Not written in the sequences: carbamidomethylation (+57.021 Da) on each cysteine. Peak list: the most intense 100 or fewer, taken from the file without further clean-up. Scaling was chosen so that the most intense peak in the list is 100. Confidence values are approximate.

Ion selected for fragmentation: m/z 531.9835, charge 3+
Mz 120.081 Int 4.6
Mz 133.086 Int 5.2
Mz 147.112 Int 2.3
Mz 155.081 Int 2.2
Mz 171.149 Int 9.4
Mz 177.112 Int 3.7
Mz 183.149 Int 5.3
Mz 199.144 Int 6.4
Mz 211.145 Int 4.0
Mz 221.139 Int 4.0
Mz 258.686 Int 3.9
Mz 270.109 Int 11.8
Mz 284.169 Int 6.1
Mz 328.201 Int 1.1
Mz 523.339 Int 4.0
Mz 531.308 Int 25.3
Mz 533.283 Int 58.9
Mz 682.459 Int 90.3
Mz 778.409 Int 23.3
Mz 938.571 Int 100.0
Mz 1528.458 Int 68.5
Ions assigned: {"147.112": "y1", "284.169": "y2", "938.571": "y8", "199.144": "b2", "171.149": "a2", "120.081": "immonium F"}
Putative peptide: VVVTQEPLLALFHK
Match confidence: 90%
PTMs: none
Monoisotopic mass: 1592.9290 Da
Explained intensity: 29%
Cleavages seen: 4 of 13
Protein's organism: Chlamydomonas reinhardtii
Measured neutral mass: 1592.929 Da
Order not fixed by the main ion series: V3-E6, P7-F12

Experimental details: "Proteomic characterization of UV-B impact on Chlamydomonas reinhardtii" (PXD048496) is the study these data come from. Origin (species): Chlamydomonas reinhardtii. Recorded for this sample: material: cells, membrane-enriched pellet; treatment: control (UV-B blocked); time: 16 h; medium: High Salt Medium. The proteins were cleaved with trypsin. The mass spectrometer was Q Exactive HF.